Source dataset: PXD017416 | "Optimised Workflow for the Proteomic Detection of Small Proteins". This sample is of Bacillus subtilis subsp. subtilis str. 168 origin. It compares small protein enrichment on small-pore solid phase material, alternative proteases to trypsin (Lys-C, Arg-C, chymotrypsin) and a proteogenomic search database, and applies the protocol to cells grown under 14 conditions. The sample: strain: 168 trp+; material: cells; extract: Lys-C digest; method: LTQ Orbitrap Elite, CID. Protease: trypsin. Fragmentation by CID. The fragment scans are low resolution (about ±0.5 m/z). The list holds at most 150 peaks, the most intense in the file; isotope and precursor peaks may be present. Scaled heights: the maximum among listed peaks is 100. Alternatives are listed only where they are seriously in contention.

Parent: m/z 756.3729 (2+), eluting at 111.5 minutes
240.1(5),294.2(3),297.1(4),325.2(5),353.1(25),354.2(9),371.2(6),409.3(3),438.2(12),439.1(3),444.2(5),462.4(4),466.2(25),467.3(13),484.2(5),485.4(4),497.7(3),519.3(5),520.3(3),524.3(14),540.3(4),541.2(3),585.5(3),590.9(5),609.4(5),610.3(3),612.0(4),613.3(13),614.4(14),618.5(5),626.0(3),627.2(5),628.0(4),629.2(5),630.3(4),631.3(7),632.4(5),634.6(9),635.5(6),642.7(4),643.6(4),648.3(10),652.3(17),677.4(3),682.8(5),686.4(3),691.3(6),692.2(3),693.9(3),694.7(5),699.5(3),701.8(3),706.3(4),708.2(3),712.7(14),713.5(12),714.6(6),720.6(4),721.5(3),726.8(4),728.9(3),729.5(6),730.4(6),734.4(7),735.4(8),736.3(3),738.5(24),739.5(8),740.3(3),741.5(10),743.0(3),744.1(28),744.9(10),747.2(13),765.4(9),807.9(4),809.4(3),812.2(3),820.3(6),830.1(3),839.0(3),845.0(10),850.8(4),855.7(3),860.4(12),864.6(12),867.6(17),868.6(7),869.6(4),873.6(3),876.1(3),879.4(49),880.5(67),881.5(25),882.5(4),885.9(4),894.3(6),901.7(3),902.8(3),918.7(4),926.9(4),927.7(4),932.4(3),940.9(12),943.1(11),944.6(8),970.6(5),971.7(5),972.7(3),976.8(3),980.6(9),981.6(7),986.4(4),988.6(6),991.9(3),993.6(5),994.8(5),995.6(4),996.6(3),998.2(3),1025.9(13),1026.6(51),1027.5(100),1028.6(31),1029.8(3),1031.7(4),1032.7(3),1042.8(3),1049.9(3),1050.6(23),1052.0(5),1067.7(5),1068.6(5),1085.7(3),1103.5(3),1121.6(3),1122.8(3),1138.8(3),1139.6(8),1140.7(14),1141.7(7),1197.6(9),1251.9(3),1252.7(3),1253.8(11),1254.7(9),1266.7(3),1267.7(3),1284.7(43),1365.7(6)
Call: [+57.0215]-AVSFGEVLQDDFK, toss-up
Neutral mass: 1510.731 Da
Fragment ions: 294.2 (y2), 409.3 (y3), 524.3 (y4), 652.3 (y5), 765.4 (y6), 864.6 (y7), 1050.6 (y9), 1197.6 (y10), 1284.7 (y11), 462.4 (b4), 519.3 (b5), 648.3 (b6), 860.4 (b8), 988.6 (b9), 1103.5 (b10), 297.1 (b3-H2O), 444.2 (b4-H2O), 970.6 (b9-H2O)